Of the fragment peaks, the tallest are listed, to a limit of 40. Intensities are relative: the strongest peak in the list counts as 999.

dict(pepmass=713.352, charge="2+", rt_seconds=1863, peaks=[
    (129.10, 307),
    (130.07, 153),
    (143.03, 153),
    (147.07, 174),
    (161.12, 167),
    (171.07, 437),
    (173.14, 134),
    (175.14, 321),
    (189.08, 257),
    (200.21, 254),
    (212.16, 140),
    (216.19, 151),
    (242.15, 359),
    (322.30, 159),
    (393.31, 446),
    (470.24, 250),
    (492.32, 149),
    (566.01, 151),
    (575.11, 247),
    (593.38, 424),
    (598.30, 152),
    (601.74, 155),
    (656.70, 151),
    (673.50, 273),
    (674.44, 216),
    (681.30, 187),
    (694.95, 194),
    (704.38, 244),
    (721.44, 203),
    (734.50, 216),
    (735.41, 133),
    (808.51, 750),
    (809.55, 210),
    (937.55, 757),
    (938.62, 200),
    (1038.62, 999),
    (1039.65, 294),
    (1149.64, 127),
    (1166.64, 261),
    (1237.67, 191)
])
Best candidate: STAQTESQTVAFR - almost certain, 99%
Modified residues: none; Monoisotopic mass: 1424.6896 Da; Bonds covered: 11 of 12; Protein: Hydrolase, alpha/beta fold family protein (MSMEG_5209, A0R2R7); Taxon: Mycolicibacterium smegmatis; Residues whose order the peaks leave open: S1-T2
Identified fragments:
- 161.12: a2
- 171.07: b2-H2O
- 175.14: y1
- 189.08: b2
- 242.15: b3-H2O
- 322.30: y2
- 393.31: y3
- 492.32: y4
- 593.38: y5
- 721.44: y6
- 808.51: y7
- 809.55: y7+i
- 937.55: y8
- 938.62: y8+i
- 1038.62: y9
- 1039.65: y9+i
- 1149.64: y10-NH3
- 1166.64: y10
- 1237.67: y11

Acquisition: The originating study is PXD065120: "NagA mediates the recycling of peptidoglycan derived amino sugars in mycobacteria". The sample material stems from Mycolicibacterium smegmatis. The sample: material: whole cells; medium: Middlebrook 7H9; time: mid-exponential phase (OD600 0.8); genotype: wild type. The digest was prepared with trypsin. Analysis was carried out on Orbitrap Fusion. Fragment masses are of low resolution, good to about 0.5 m/z.